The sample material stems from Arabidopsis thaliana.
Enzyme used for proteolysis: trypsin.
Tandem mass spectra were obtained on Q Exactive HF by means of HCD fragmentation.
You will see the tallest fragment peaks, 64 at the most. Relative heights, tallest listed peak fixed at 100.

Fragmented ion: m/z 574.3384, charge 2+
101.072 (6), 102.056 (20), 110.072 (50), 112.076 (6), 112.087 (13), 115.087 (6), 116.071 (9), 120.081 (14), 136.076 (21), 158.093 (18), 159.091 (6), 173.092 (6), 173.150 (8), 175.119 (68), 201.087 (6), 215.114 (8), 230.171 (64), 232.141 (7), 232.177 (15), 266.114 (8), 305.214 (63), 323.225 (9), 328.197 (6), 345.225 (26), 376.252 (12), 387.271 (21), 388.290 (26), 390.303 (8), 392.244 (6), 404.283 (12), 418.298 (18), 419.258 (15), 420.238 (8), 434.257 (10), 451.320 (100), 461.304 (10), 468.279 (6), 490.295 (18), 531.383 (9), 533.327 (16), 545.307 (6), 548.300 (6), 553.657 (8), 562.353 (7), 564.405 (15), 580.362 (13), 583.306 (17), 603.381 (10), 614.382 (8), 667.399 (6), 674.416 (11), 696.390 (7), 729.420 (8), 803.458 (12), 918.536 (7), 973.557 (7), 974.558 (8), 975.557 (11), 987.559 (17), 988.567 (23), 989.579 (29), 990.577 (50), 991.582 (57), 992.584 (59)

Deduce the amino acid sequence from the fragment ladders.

The precursor sits at m/z 574.3384 with charge 2+, so the neutral mass is 1146.662 Da.

y series | from C-terminus | start H2O + H+ (19.018):
y1 175.119: +156.101 = R
y2 232.141: +57.022 = G
y3 345.225: +113.084 = L/I
y5 545.307: +200.082 = tentatively A + E, order unknown
y7 729.420: +184.113 = tentatively A + L/I, order unknown
MH+ - last y ion: 418.25 = N with the terminal +304.21

b series, read from the N-terminus, beginning at a proton (1.007):
b1 419.258: +418.251 = N with the terminal +304.21
b2 490.295: +71.037 = A
b3 603.381: +113.086 = L/I
b4 674.416: +71.035 = A
b5 803.458: +129.042 = E
b7 973.557: +170.099 = tentatively A + V, or G + L/I, order unknown
Going from the last b ion to the whole peptide (MH+ minus water): 156.10 = R

The match is (tmtpro)-NAIAELGR (calculated mass 1146.668 Da). The steps do not tell L from I, so the letters chosen there are not shown by the ladders.

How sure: probable
Fragment ions: 175.119 (y1), 305.214 (tag ion), 345.225 (y3), 102.056 (imm E), 158.093 (y1-NH3), 490.295 (b2), 419.258 (b1), 112.087 (imm R-NH3), 803.458 (b5), 674.416 (b4), 603.381 (b3), 729.420 (y7), 215.114 (y2-NH3), 974.558 (b7 M+1), 232.141 (y2), 973.557 (b7), 328.197 (y3-NH3), 545.307 (y5)